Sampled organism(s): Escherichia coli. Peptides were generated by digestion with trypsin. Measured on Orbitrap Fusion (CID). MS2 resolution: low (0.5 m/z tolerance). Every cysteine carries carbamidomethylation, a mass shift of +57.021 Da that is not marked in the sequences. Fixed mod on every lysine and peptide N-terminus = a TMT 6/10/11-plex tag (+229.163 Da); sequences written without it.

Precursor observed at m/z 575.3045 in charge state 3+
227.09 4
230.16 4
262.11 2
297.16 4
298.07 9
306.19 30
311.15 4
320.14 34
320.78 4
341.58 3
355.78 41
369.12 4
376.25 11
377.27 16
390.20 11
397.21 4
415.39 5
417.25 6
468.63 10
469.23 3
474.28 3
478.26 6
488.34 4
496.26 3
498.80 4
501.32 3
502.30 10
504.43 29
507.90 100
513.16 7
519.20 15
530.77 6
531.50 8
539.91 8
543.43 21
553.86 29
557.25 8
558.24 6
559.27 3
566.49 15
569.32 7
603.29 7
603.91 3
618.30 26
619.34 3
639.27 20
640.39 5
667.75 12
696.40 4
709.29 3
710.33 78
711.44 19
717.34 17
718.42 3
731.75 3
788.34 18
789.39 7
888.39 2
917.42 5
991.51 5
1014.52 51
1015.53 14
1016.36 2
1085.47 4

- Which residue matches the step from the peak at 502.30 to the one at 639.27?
  The peaks are 136.97 apart, matching histidine (H) with residue mass 137.06.

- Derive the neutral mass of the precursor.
  Neutral mass = 3 × (m/z − 1.00728) = 1722.892 Da.

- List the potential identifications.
  * ANSHAPEAVVEGASR | almost certain, 99%

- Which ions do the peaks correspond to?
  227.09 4 none
230.16 4 none
262.11 2 y(2)
297.16 4 none
298.07 9 none
306.19 30 none
311.15 4 none
320.14 34 b(4)^2
320.78 4 none
341.58 3 none
355.78 41 b(5)^2
369.12 4 none
376.25 11 none
377.27 16 none
390.20 11 y(4)
397.21 4 b(2)-18
415.39 5 none
417.25 6 none
468.63 10 b(7)^2
469.23 3 none
474.28 3 a(3)
478.26 6 none
488.34 4 none
496.26 3 none
498.80 4 none
501.32 3 none
502.30 10 b(3)
504.43 29 b(8)^2
507.90 100 y(10)^2
513.16 7 none
519.20 15 y(5)
530.77 6 none
531.50 8 none
539.91 8 none
543.43 21 y(11)^2
553.86 29 b(9)^2
557.25 8 none
558.24 6 none
559.27 3 none
566.49 15 none
569.32 7 none
603.29 7 none
603.91 3 none
618.30 26 y(6)
619.34 3 y(6) 13C
639.27 20 b(4)
640.39 5 b(4) 13C
667.75 12 b(11)^2
696.40 4 b(12)^2
709.29 3 none
710.33 78 b(5)
711.44 19 b(5) 13C
717.34 17 y(7)
718.42 3 y(7) 13C
731.75 3 b(13)^2
788.34 18 y(8)
789.39 7 none
888.39 2 none
917.42 5 y(9)
991.51 5 none
1014.52 51 y(10)
1015.53 14 y(10) 13C
1016.36 2 none
1085.47 4 y(11)

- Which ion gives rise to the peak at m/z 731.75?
  The ion observed at m/z 731.75 is b(13)^2. It represents the first 13 residues (ANSHAPEAVVEGA), charge 2+.